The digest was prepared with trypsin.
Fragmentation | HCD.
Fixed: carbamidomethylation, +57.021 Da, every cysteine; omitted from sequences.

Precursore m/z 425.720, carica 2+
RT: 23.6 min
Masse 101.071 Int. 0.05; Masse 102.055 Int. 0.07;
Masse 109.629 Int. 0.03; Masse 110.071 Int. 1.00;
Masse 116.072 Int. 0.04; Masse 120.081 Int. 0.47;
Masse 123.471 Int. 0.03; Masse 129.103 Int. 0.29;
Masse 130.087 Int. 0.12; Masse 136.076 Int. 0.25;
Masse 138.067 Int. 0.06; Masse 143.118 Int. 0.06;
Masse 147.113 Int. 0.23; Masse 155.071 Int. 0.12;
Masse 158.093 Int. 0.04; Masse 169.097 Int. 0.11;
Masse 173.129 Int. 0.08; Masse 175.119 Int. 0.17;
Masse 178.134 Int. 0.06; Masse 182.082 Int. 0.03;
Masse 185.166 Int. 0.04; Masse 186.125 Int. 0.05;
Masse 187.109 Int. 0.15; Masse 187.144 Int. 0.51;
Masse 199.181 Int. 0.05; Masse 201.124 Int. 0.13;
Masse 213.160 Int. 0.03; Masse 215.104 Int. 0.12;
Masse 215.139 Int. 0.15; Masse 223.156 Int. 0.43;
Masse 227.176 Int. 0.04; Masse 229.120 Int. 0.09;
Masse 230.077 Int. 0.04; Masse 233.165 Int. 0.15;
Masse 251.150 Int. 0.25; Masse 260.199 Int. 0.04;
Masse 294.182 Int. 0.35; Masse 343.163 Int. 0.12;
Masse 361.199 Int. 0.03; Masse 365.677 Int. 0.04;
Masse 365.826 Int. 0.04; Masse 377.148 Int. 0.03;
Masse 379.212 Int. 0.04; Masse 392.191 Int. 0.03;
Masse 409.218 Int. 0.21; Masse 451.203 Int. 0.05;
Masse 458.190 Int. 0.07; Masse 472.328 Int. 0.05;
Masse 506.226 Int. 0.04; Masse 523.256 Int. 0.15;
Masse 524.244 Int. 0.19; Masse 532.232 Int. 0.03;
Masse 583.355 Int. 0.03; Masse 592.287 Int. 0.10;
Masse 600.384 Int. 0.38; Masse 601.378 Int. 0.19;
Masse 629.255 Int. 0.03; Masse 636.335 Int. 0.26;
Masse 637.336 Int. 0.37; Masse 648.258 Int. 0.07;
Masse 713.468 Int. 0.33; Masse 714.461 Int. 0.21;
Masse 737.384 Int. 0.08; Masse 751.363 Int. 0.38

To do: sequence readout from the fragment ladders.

With m/z 425.720 and charge 2+, the precursor has a neutral mass of 849.425 Da.

y ladder as read from the C-terminus, with water plus a proton (19.018) as the base:
y1 147.113: +128.095 = K
y2 294.182: +147.069 = F
y4 523.256: +229.074 = a gap that may be D + N (this step gives no order)
y5 636.335: +113.079 = L/I
y6 751.363: +115.028 = D
From the end of the y ladder to the whole peptide (MH+): 99.07 = V

These singly charged ions give only part of the sequence: VDL(229.074 Da)FK. Each L may be isoleucine.

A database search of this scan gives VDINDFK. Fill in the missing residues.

229.074 Da is ND, whose residues add up to 229.070.
The peptide's calculated mass is 849.423 Da.

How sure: secure, 99%
Assigned peaks: 147.113 = y1; 294.182 = y2; 523.256 = y4; 636.335 = y5; 751.363 = y6; 215.104 = b2; 129.103 = y1-H2O; 130.087 = y1-NH3; 506.226 = y4-NH3; 187.109 = a2; 343.163 = internal-DIN; 377.148 = internal-NDF; 458.190 = internal-DIND; 120.081 = imm F